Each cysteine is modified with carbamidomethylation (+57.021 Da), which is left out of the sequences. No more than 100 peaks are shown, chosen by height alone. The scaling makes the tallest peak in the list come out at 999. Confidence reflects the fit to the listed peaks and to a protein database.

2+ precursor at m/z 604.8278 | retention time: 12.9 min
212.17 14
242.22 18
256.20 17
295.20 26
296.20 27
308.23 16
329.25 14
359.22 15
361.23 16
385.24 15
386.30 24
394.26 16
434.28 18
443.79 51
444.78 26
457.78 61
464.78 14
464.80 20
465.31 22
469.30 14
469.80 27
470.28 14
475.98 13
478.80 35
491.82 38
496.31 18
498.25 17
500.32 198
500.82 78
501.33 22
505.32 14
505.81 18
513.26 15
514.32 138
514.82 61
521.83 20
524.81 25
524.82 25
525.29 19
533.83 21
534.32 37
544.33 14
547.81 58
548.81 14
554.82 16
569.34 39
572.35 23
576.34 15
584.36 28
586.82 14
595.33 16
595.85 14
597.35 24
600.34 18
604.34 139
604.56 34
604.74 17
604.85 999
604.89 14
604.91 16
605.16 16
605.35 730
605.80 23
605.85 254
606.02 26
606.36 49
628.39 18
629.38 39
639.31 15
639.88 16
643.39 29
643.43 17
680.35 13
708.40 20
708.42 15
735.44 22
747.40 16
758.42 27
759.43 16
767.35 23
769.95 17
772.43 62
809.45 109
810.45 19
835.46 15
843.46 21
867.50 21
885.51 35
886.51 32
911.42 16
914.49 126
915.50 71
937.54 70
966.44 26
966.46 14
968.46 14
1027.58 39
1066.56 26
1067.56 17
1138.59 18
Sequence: AAEKTKEGVLY
Confidence: firm, 99%
Modifications: none; Chemical formula: C54H89N13O18; Bonds covered: 10 of 10; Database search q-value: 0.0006; Protein: Beta-synuclein (SNCB, Q16143); Residues: 29-39; Species: Homo sapiens; Measured neutral mass: 1207.641 Da; Order taken from the database: none
Assigned peaks: 295.20 [y2] | 394.26 [y3] | 708.40 [y6] | 809.45 [y7] | 937.54 [y8] | 469.30 [y8++] | 1066.56 [y9] | 533.83 [y9++] | 569.34 [y10++] | 629.38 [b6] | 758.42 [b7] | 914.49 [b9] | 457.78 [b9++] | 1027.58 [b10] | 514.32 [b10++] | 595.85 [p-H2O++] | 759.43 [b7 iso1] | 810.45 [y7 iso1] | 915.50 [b9 iso1] | 1067.56 [y9 iso1]

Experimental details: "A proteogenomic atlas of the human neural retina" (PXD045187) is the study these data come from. Species sampled: Homo sapiens. Sample details: material: neural retina; clinical group: healthy (no visual impairment). enzyme=chymotrypsin. For these measurements the instrument was timsTOF Pro 2. Fragment tolerance: 0.5 m/z.